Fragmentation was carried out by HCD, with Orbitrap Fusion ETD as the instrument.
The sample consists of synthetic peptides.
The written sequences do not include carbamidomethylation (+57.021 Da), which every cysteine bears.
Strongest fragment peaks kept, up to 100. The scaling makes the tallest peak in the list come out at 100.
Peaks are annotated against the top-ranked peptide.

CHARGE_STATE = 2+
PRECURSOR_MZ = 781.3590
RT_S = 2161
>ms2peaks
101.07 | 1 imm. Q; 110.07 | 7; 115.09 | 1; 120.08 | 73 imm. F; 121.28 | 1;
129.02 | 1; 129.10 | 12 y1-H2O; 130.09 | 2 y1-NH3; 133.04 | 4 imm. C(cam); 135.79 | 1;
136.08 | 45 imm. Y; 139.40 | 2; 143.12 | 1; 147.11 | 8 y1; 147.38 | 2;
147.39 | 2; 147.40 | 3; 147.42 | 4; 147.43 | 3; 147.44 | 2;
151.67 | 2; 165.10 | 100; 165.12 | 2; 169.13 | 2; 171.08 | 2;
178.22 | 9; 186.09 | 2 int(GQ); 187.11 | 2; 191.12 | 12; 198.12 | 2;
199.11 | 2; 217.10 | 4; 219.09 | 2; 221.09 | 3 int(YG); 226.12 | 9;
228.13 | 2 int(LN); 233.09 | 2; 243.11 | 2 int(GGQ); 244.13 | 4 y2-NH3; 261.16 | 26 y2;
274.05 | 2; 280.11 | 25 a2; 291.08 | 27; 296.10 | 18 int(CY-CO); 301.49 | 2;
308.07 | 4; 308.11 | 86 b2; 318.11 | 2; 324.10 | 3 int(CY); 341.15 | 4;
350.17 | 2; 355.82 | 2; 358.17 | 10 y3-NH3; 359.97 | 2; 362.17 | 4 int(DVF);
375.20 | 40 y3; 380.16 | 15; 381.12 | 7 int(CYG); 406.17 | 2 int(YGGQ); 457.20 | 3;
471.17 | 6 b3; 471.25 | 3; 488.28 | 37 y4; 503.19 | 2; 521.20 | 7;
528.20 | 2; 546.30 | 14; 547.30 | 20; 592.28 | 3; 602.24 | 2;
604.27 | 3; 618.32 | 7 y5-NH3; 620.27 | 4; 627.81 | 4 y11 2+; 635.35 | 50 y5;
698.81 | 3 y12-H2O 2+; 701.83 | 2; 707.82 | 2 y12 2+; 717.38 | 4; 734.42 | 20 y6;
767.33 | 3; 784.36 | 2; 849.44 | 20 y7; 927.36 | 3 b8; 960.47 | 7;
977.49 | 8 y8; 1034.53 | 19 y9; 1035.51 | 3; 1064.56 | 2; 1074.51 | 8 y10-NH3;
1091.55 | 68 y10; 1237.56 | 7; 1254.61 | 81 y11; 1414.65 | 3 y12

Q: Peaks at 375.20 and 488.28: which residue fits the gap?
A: It works out to 113.08, which fits leucine or isoleucine (L/I) (residue mass 113.08).

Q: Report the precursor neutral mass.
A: 1560.703 Da = 2 × (m/z − 1.00728).

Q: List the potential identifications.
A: FCYGGQDVFLNNK
Probability correct: 0.99

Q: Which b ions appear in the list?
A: b2, b3 and b8.

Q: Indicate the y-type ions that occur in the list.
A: y1, y2, y3, y4, y5, y6, y7, y8, y9, y10, y11 and y12.

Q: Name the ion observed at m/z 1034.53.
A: For m/z 1034.53, the assignment is y9: the last 9 residues (GQDVFLNNK), charge 1+.